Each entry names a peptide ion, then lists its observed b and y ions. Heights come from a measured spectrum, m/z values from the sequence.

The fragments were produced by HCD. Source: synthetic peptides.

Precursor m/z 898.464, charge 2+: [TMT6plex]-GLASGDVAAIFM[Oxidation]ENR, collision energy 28
730.393=1000 "b6"
400.276=560 "b2"
471.313=530 "b3"
289.162=500 "y2"
1066.535=340 "y9"
971.536=310 "b9"
1084.620=310 "b10"
829.462=260 "b7"
175.119=250 "y1"
287.192=250 "b1"
558.345=250 "b4"
900.499=230 "b8"
712.308=120 "y5"
967.467=120 "y8"
418.204=100 "y3"
896.429=100 "y7"
825.392=90 "y6"
1325.615=90 "y12"
615.366=80 "b5"
1231.688=80 "b11"
1396.653=70 "y13"
1238.583=60 "y11"
565.240=40 "y4"
1181.562=20 "y10"

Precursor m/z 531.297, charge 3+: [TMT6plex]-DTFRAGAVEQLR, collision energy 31
652.843=1000 "b10^2+"
175.119=990 "y1"
624.346=810 "y11^2+"
709.385=670 "b11^2+"
588.814=600 "b9^2+"
843.468=470 "y8"
772.431=390 "y7"
524.293=350 "b8^2+"
644.373=310 "y5"
375.211=300 "b4^2+"
545.304=300 "y4"
416.262=280 "y3"
345.197=250 "b1"
715.410=190 "y6"
446.245=180 "b2"
593.313=140 "b3"
288.203=100 "y2"
474.759=90 "b7^2+"

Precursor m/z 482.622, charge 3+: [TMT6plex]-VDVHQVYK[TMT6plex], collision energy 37
444.266=1000 "b2"
539.339=760 "y2"
543.334=750 "b3"
638.407=430 "y3"
376.276=410 "y1"
404.729=320 "b5^2+"
680.393=310 "b4"
340.700=250 "b4^2+"
766.466=160 "y4"
329.239=60 "b1"
270.173=40 "y2^2+"
452.266=40 "y5^2+"
454.264=30 "b6^2+"
501.800=20 "y6^2+"
808.451=20 "b5"

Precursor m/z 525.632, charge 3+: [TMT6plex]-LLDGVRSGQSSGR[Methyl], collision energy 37
502.765=1000 "y10^2+"
571.365=390 "b3"
628.387=160 "b4"
692.332=140 "y7"
189.135=100 "y1"
420.220=90 "y4"
605.300=80 "y6"
616.821=80 "y12^2+"
343.254=70 "b1"
456.338=60 "b2"
693.881=60 "b12^2+"
442.282=50 "b6^2+"
727.455=50 "b5"
665.370=40 "b11^2+"
333.188=30 "y3"
548.279=30 "y5"
560.279=30 "y11^2+"
578.338=30 "b9^2+"
621.854=30 "b10^2+"
246.156=10 "y2"
424.720=10 "y8^2+"
514.309=10 "b8^2+"